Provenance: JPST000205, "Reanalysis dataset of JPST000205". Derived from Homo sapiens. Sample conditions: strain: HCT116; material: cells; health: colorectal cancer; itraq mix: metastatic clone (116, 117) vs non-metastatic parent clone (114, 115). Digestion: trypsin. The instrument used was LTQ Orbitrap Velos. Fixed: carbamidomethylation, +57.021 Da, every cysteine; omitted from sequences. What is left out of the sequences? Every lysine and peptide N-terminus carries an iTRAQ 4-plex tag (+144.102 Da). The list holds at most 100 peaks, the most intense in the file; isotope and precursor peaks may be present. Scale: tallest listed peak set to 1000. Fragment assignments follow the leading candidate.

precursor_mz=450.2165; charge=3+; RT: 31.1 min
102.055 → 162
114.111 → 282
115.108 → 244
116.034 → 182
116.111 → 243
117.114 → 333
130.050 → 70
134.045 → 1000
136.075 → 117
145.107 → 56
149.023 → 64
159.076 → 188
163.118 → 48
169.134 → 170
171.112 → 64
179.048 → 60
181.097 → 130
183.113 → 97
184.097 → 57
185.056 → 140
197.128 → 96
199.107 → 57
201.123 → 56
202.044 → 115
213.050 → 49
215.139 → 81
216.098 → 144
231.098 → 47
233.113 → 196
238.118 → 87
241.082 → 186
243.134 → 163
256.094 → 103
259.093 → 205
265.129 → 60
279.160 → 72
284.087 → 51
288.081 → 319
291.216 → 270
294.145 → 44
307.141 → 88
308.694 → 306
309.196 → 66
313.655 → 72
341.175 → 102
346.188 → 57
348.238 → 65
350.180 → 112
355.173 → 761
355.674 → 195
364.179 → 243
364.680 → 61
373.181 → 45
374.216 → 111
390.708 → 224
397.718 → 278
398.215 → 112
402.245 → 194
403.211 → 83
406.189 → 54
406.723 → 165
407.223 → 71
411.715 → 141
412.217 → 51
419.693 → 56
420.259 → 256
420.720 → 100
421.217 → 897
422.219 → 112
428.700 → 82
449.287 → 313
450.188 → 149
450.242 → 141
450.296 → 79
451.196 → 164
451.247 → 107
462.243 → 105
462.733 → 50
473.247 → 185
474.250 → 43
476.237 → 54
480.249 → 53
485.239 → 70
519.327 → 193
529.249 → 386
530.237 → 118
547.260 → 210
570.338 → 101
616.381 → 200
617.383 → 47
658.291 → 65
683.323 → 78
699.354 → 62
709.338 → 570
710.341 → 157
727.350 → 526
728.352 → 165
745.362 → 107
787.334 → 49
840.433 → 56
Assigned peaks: 134.05 y1 +D, 233.11 y2 +V, 346.19 b3 +GGS, 403.21 b4 +G, 547.26 b6 +SG, 745.36 b8 +PT, 116.03 y1-H2O, 529.25 b6-H2O, 727.35 b8-H2O, 840.43 b9-H2O, 102.06 E immonium, 114.11 reporter ion, 115.11 reporter ion, 116.11 reporter ion, 117.11 reporter ion, 728.35 b8-H2O iso1
Interpretation: GGSGSGPTIEEVD (0.99)
Modifications: only the fixed ones
Theoretical neutral mass: 1347.6276 Da
Error: +0.1 ppm
Explained intensity: 27%
Bonds covered: 6 of 12
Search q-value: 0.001
Protein match: Heat shock 70 kDa protein 1A (HSPA1A, P0DMV8)